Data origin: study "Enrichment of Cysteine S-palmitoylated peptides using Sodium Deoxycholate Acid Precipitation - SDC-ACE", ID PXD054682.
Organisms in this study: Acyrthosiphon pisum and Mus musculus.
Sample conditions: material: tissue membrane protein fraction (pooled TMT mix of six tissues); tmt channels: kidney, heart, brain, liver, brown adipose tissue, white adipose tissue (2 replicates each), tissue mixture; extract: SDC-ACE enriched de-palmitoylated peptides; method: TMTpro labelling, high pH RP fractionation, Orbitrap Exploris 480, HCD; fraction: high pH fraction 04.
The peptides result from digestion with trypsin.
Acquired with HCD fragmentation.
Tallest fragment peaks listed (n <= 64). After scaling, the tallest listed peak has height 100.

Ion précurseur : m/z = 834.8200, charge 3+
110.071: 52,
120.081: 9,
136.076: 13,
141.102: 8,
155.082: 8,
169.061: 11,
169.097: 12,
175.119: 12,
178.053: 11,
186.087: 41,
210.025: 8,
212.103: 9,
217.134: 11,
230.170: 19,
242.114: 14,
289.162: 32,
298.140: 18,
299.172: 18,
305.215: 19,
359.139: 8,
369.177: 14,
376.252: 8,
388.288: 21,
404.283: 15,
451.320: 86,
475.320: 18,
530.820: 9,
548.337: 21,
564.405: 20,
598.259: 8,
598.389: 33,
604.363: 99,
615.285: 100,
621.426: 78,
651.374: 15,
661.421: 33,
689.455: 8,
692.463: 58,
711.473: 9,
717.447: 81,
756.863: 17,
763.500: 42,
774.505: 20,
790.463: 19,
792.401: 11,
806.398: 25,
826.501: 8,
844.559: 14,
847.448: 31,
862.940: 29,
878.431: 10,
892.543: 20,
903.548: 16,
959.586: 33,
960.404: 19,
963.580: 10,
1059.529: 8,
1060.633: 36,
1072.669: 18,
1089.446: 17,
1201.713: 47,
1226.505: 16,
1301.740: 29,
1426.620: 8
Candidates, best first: {"GQIIK[TMTpro]DIEPGSPAEAAGLK[TMTpro]": "99%"}
Modified residues: a TMTpro tag on K5 and a TMTpro tag on K19 | Matched intensity: 46% | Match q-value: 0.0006 | Protein: Na(+)/H(+) exchange regulatory cofactor NHE-RF3 (Pdzk1, Q9JIL4) | Residues: 265-283 | Species: Mus musculus | Neutral mass: 2501.438 Da | Residues whose order the peaks leave open: G1-Q2, I4-K5, P9-S11
Fragment ions: 169.061 b2-NH3+, 186.087 b2+, 242.114 int(PGS), 298.140 int(PAE), 299.172 b3+, 305.215 whole tag, 369.177 int(PAEA), 451.320 y1+, 530.820 y8++, 564.405 y2+, 621.426 y3+, 651.374 y11++, 661.421 int(IK[TMTpro]D), 692.463 y4+, 763.500 y5+, 774.505 int(IIK[TMTpro]D), 790.463 int(K[TMTpro]DIE), 844.559 b5+, 892.543 y6+, 959.586 b6+, 963.580 y7+, 1060.633 y8+, 1072.669 b7+, 1201.713 b8+, 1301.740 y11+